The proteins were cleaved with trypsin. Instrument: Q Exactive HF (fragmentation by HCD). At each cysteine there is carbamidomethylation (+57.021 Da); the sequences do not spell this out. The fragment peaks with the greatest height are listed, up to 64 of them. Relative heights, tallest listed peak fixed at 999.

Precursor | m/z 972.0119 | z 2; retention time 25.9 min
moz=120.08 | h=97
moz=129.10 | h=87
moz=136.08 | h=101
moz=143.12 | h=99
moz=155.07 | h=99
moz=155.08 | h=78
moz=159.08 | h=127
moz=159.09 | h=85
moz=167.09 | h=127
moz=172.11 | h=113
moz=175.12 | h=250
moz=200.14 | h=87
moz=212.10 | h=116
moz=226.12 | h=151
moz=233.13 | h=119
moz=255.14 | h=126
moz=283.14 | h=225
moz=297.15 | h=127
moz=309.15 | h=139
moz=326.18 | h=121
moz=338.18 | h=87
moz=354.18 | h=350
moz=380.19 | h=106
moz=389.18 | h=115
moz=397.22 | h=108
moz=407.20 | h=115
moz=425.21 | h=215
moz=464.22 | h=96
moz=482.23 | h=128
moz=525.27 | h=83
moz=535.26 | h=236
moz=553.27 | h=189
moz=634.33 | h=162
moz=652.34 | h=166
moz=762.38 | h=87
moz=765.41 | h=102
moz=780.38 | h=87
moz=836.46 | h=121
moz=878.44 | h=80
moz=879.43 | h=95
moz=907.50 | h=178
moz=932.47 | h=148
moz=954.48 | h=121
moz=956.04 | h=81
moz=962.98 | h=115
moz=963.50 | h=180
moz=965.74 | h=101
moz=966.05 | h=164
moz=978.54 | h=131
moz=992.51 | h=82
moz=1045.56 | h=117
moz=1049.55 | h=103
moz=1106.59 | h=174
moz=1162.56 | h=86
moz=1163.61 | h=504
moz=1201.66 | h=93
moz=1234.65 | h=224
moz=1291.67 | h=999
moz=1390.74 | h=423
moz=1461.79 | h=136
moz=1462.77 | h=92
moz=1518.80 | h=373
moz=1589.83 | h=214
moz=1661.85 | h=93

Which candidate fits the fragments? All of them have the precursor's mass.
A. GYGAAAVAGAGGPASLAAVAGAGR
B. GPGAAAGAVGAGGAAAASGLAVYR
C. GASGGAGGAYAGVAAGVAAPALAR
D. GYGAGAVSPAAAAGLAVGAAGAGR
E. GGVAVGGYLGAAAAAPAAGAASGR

B
b and y ions that find a matching peak: 1 for A, 23 for B, 1 for C, 1 for D and 2 for E.

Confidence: very high
Annotated peaks:
- y1 +R, 175.12
- y2 +Y, 338.18
- y7, 765.41
- y8 +A, 836.46
- y9 +A, 907.50
- y10 +A, 978.54
- y11 +A, 1049.55
- y12 +G, 1106.59
- y13 +G, 1163.61
- y14 +A, 1234.65
- y15 +G, 1291.67
- y16 +V, 1390.74
- y17 +A, 1461.79
- y18 +G, 1518.80
- y19 +A, 1589.83
- b2 +GP, 155.08
- b3 +G, 212.10
- b4 +A, 283.14
- b5 +A, 354.18
- b6 +A, 425.21
- b7 +G, 482.23
- b8 +A, 553.27
- b9 +V, 652.34
- b6-H2O, 407.20
- b7-H2O, 464.22
- b8-H2O, 535.26
- b9-H2O, 634.33
- b11-H2O, 762.38
- a4, 255.14
- a5, 326.18
- a6, 397.22
- a8, 525.27
- prec-H2O 2+, 962.98
- prec-NH3 2+, 963.50
- internal AS, 159.08
- internal PGA, 226.12
- internal PGAA, 297.15
- immonium Y, 136.08
- y17 isotope, 1462.77